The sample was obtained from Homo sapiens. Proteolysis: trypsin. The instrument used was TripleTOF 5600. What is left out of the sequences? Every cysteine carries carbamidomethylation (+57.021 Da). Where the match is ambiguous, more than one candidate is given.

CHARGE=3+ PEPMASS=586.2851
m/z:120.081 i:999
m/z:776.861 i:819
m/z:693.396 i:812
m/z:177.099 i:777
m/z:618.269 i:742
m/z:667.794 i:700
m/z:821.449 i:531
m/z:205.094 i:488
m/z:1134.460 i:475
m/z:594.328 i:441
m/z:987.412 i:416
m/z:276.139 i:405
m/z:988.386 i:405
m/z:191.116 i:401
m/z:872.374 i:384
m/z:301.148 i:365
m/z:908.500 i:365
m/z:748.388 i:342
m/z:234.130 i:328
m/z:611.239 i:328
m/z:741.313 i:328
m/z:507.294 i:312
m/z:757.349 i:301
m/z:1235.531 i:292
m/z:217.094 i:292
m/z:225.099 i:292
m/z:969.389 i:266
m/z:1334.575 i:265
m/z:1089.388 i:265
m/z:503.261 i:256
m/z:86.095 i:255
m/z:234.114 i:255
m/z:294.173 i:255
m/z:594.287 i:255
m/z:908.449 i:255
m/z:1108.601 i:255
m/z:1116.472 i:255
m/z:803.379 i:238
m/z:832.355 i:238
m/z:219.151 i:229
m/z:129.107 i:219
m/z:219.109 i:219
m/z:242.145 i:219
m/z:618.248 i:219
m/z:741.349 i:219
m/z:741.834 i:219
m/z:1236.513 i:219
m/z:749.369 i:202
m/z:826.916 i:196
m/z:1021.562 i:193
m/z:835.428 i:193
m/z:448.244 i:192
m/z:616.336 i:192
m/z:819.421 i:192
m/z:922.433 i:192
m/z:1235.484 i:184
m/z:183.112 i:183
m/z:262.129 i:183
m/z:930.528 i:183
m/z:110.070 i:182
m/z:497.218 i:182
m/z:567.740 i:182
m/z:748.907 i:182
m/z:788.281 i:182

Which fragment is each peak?
507.294 = y4, 594.328 = y5, 693.396 = y6, 821.449 = y8, 908.500 = y9, 1021.562 = y10, 1108.601 = y11, 748.388 = y14^2, 497.218 = b9^2, 832.355 = b7-NH3, 86.095 = imm. L/I, 110.070 = imm. H, 120.081 = imm. F

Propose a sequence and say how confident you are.
NFYSHSLSGAVSNVFK (confidence 0.90)